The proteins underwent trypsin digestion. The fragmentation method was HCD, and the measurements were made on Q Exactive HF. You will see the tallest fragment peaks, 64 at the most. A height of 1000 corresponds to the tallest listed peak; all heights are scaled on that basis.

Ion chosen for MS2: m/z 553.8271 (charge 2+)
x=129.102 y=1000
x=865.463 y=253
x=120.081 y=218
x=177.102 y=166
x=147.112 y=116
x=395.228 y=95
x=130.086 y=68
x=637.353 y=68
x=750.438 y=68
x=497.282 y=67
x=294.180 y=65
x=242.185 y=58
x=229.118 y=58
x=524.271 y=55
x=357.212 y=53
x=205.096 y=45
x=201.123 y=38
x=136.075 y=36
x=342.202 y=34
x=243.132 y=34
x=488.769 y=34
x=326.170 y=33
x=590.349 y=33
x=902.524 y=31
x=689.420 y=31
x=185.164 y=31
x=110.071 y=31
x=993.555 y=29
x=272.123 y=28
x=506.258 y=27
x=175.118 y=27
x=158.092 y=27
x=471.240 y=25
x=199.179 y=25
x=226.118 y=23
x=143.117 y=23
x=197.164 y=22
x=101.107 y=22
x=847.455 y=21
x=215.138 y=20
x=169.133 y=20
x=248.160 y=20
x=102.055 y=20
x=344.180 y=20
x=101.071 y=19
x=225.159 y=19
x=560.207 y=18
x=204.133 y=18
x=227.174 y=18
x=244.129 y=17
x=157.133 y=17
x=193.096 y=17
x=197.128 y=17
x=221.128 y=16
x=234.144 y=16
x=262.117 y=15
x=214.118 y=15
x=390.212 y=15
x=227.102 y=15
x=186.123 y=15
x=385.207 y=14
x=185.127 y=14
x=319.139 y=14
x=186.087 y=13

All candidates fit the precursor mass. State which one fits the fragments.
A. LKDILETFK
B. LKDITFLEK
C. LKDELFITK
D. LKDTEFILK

Answer: A
Counting the matched b and y ions gives 11 for A, 8 for B, 8 for C and 8 for D.

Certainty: 99%
Fragment assignments: 101.107 [K immonium]; 102.055 [E immonium]; 120.081 [F immonium]; 129.102 [y1-18]; 130.086 [y1-17]; 147.112 [y1]; 225.159 [b2-17]; 242.185 [b2]; 294.180 [y2]; 326.170 [internal-LET-18]; 342.202 [internal-DIL]; 344.180 [internal-LET]; 357.212 [b3]; 395.228 [y3]; 471.240 [internal-DILE]; 488.769 [y8-17^2+]; 497.282 [y8^2+]; 506.258 [y4-18]; 524.271 [y4]; 637.353 [y5]; 750.438 [y6]; 847.455 [y7-18]; 865.463 [y7]; 993.555 [y8]